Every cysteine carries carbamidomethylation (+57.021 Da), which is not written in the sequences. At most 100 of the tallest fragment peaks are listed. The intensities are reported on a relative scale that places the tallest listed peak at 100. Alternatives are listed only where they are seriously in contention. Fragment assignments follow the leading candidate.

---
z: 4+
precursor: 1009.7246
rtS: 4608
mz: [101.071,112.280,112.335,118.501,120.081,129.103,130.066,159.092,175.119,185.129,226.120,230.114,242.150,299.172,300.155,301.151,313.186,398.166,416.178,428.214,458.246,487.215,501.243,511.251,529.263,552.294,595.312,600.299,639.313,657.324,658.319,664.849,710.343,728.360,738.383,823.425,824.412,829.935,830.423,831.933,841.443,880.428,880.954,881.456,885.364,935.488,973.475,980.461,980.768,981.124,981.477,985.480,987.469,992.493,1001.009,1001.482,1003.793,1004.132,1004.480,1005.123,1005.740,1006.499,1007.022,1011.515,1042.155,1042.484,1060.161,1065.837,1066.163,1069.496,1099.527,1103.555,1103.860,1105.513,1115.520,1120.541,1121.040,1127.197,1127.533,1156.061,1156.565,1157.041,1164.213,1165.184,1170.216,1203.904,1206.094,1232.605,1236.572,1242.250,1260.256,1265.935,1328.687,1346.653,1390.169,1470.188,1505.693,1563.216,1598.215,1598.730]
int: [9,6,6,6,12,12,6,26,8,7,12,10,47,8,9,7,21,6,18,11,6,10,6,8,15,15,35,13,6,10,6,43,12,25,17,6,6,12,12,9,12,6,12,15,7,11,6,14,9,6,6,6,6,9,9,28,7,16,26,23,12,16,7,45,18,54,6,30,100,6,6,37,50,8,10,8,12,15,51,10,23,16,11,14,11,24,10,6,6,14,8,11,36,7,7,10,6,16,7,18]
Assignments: y1 +R at 175.119, y3 +PW at 458.246, y4 +H at 595.312, y5 +D at 710.343, y7 +PK at 935.488, y9 2+ +PA at 552.294, y11 +PQ at 1328.687, y11 2+ at 664.849, y12 2+ +F at 738.383, y14 2+ +VW at 880.954, y19 2+ at 1120.541, y20 2+ +A at 1156.061, y27 3+ at 1003.793, y28 3+ +D at 1042.155, y29 2+ +A at 1598.215, y29 3+ at 1065.837, y31 3+ +AI at 1127.197, b3 +GAI at 242.150, b4 +A at 313.186, b5 +D at 428.214, b6 +T at 529.263, b7 +Q at 657.324, b8 +A at 728.360, b9 +I at 841.443, y17-H2O 2+ at 1001.482, b6-H2O at 511.251, b7-H2O at 639.313, b9-H2O at 823.425, b9-NH3 at 824.412, a2 at 101.071, int. IAD at 300.155, int. TQA at 301.151, int. ADTQ at 416.178, F immonium at 120.081, W immonium at 159.092, y14 2+ 13C at 881.456, y27 3+ 13C at 1004.132, y28 3+ 13C at 1042.484, y29 3+ 13C at 1066.163, y19 2+ 13C at 1121.040, y31 3+ 13C at 1127.533, y20 2+ 13C at 1156.565, y29 2+ 13C at 1598.730
Proposed peptide: GAIADTQAIADACSSGHVAGYSGDVWFPQPAPKDHPWR
Chance of being right: 99%
Modified residues: only the fixed ones | Formula: C179H259N51O55S | Error: -1.6 ppm | Share of listed intensity explained: 57% | Neutral mass: 4034.869 Da

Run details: Conditions of this sample: material: tempeh; extract: SDS lysate, S-Trap tryptic peptides. Digestion enzyme: trypsin. Acquisition: HCD on Orbitrap Exploris 480.